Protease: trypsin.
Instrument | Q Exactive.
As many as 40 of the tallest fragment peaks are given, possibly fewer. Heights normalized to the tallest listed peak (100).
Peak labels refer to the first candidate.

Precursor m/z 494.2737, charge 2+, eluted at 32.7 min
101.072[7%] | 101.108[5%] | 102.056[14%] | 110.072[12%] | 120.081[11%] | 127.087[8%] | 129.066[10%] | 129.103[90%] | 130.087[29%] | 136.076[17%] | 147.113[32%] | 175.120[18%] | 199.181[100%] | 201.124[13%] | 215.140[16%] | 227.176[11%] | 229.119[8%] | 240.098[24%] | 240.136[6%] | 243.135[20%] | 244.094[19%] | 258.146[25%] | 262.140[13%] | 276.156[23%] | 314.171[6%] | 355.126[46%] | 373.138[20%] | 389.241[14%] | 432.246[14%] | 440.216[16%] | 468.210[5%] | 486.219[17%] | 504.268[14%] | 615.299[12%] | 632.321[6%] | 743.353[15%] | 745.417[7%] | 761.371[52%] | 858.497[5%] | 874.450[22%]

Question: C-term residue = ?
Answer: K, that is, lysine.

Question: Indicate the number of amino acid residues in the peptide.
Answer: Residue count: 8.

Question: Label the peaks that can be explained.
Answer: 147.11 -> y_1 +K; 276.16 -> y_2 +E; 389.24 -> y_3 +I; 504.27 -> y_4 +D; 632.32 -> y_5 +Q; 761.37 -> y_6 +E; 874.45 -> y_7 +L; 227.18 -> b_2 +LL; 129.10 -> y_1-18; 130.09 -> y_1-17; 258.15 -> y_2-18; 615.30 -> y_5-17; 743.35 -> y_6-18; 199.18 -> a_2; 201.12 -> int. DI-28; 215.14 -> int. LE-28; 229.12 -> int. DI; 243.14 -> int. LE; 244.09 -> int. QD; 355.13 -> int. EQD-18; 373.14 -> int. EQD; 486.22 -> int. LEQD; 101.07 -> immonium Q; 101.11 -> immonium K; 102.06 -> immonium E

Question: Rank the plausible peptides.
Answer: LLEQDIEK, probability 99%

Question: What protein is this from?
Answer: V-type ATP synthase subunit D (atpD, A0A0B7GTZ9, Treponema phagedenis), residues 50 to 57.

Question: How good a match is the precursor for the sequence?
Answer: Theoretical m/z = 494.2715, thus error = +4.5 ppm.

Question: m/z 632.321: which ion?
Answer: m/z 632.321 is assigned as y_5, that is, the last 5 residues (QDIEK), charge 1+.

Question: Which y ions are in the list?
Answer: y1, y2, y3, y4, y5, y6 and y7.